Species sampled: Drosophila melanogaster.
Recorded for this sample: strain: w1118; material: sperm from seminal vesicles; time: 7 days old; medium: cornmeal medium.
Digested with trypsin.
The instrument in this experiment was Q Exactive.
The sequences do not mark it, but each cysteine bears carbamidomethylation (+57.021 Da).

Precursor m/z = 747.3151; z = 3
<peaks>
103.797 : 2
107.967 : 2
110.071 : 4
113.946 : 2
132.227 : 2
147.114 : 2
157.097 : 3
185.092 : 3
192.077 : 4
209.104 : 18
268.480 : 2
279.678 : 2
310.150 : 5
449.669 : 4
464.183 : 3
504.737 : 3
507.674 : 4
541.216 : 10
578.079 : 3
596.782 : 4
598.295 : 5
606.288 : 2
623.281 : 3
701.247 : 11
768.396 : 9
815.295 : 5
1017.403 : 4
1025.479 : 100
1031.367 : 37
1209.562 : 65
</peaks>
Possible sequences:
1) AHTCACNTDPSPCGLGHQEK: firm
PTMs: only the fixed ones
Formula: C88H138N30O33S3
Mass error: +1.3 ppm
Intensity explained: 88%
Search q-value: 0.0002
Residues the ladder does not order: A1-H2, C4-A5, T8-D9, P10-S11, P12-C13, G14-L15, G16-E19
Fragment matches: 110.071 -> immonium H, 147.114 -> y1+, 157.097 -> internal-PS-CO, 185.092 -> internal-PS, 209.104 -> b2+, 310.150 -> b3+, 449.669 -> b8-H2O++, 507.674 -> b9-NH3++, 541.216 -> b5+, 598.295 -> y5+, 701.247 -> b6+, 768.396 -> y7+, 815.295 -> b7+, 1025.479 -> y9+, 1031.367 -> b9+, 1209.562 -> y11+